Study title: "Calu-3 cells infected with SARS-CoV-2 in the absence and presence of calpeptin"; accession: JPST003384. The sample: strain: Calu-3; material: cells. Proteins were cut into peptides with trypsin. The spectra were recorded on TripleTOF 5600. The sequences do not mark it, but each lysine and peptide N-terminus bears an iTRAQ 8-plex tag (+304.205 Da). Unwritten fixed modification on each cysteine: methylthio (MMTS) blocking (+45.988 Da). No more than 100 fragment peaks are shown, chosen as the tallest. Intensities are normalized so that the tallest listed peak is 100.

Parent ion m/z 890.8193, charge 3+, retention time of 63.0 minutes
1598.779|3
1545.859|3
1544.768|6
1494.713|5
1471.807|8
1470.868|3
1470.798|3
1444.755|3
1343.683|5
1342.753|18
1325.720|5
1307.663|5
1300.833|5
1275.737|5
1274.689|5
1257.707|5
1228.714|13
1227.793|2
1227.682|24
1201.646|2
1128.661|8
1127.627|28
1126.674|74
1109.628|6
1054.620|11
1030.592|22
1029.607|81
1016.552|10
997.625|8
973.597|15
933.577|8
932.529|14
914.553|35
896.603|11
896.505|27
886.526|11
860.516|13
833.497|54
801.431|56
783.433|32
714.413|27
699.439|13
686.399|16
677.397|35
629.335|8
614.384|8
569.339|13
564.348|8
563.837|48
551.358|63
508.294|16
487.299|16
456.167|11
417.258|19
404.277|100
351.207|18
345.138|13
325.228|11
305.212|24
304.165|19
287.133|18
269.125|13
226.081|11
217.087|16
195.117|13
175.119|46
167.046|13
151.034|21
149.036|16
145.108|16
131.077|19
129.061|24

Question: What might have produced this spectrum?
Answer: VFYSITGQGADTPPVGVFIIER
Assignment confidence: near certain
Other contenders: n/a

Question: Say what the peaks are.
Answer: b1 at 404.277; y9 at 1029.607; y10 at 1126.674; b2 at 551.358; b4 at 801.431; y7 at 833.497; y10^2 at 563.837; y1 at 175.119; y5 at 677.397; y8-H2O at 914.553; b4-H2O at 783.433; b3 at 714.413; b5-H2O at 896.505; tag ion at 305.212; y2 at 304.165; y2-NH3 at 287.133; y12 at 1342.753; int. GADT at 345.138; y10-NH3 at 1109.628; b12 at 1544.768; y12-NH3 at 1325.720; y14 at 1470.798

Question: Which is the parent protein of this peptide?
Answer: Cadherin-1 (CDH1, P12830), residues 188 to 209.

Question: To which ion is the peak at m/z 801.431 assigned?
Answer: mz=801.431; ion=b4; description=the first 4 residues (VFYS), charge 1+

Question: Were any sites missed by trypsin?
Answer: No missed sites.

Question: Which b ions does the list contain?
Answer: b1, b2, b3, b4 and b12.